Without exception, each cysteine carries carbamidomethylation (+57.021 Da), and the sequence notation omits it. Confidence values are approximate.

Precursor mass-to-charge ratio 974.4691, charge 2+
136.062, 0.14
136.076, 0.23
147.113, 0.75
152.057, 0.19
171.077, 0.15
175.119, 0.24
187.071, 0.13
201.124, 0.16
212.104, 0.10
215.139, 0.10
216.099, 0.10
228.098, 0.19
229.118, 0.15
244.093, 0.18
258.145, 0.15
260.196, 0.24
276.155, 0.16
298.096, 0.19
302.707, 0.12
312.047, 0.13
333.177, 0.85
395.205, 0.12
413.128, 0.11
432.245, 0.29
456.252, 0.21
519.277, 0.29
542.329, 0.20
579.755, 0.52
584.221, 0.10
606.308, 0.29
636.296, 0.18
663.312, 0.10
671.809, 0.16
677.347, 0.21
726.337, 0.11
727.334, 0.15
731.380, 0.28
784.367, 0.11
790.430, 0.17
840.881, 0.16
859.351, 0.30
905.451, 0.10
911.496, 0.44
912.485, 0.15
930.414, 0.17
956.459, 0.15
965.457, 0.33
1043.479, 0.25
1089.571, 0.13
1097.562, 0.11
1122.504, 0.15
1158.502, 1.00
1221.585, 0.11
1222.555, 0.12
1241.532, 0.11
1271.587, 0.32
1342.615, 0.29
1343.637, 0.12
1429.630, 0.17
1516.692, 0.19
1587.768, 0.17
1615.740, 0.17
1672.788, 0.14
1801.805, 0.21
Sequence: NEQDRTDAIDIASSVGEK
Reliability: 0.99
Alternative assignments: nothing close
Modifications: none
Precursor error: +2.8 ppm
Matched intensity: 62%
Bonds covered: 12 of 17
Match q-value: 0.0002
Taxon: Caenorhabditis elegans
Neutral mass: 1946.924 Da
Residues whose order the peaks leave open: N1-E2, Q3-D4, R5-D7, A8-I9
Fragment assignments: y1 +K at 147.113, y2 +E at 276.155, y3 +G at 333.177, y4 +V at 432.245, y5 +S at 519.277, y6 +S at 606.308, y7 +A at 677.347, y8 +I at 790.430, y9 +D at 905.451, y11 +AI at 1089.571, y14²⁺ +RTD at 731.380, b2 +NE at 244.093, b7 at 859.351, b9 +AI at 1043.479, b10 +D at 1158.502, b10²⁺ at 579.755, b11 +I at 1271.587, b11²⁺ at 636.296, b12 +A at 1342.615, b12²⁺ at 671.809, b14 +SS at 1516.692, b15 +V at 1615.740, b16 +G at 1672.788, b17 +E at 1801.805, y2-H2O at 258.145, a2 at 216.099, a15 at 1587.768, p-H2O²⁺ at 965.457, int. DA at 187.071, int. ID-CO at 201.124, int. ID at 229.118

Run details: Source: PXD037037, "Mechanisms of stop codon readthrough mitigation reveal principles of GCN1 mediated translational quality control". The study covers Caenorhabditis elegans and Homo sapiens. The sample was digested using trypsin. Instrument: Q Exactive HF, HCD.